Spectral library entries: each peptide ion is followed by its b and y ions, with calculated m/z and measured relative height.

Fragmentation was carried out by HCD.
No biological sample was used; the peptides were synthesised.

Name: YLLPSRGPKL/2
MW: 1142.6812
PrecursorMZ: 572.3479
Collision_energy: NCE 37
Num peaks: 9
277.1547 38 b2
377.7321 15 y7^2+
414.2711 3 y4
434.2742 4 y8^2+
570.3722 1 y5
657.4042 7 y6
754.4570 100 y7
867.5411 31 y8
980.6251 6 y9

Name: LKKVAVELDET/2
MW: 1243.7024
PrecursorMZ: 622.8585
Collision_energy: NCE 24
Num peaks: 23
120.0655 14 y1
242.1863 16 b2
249.1081 16 y2
364.1351 10 y3
370.2813 7 b3
384.7525 2 b7^2+
441.2946 3 b8^2+
469.3497 15 b4
477.2191 8 y4
498.8080 43 b9^2+
540.3868 12 b5
563.3293 100 b10^2+
566.3164 6 y10^2+
606.2617 17 y5
639.4552 41 b6
705.3301 5 y6
768.4978 16 b7
776.3672 4 y7
875.4357 2 y8
881.5818 16 b8
996.6088 24 b9
1003.5306 13 y9
1125.6514 9 b10

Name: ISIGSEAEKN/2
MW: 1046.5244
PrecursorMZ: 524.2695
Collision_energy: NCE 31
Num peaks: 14
133.0608 42 y1
201.1234 57 b2
261.1557 21 y2
371.2289 3 b4
390.1983 8 y3
424.2114 30 y8^2+
461.2354 11 y4
467.7274 4 y9^2+
590.2780 7 y5
677.3101 19 y6
734.3315 100 y7
787.3832 2 b8
847.4156 65 y8
934.4476 92 y9

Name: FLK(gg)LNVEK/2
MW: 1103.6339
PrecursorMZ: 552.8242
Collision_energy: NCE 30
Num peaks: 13
147.1128 42 y1
261.1598 27 b2
276.1554 10 y2
375.2238 9 y3
422.7480 8 y6^2+
479.2900 24 y7^2+
489.2667 21 y4
503.2976 32 b3
602.3508 51 y5
616.3817 5 b4
829.4930 7 b6
844.4887 100 y6
957.5728 15 y7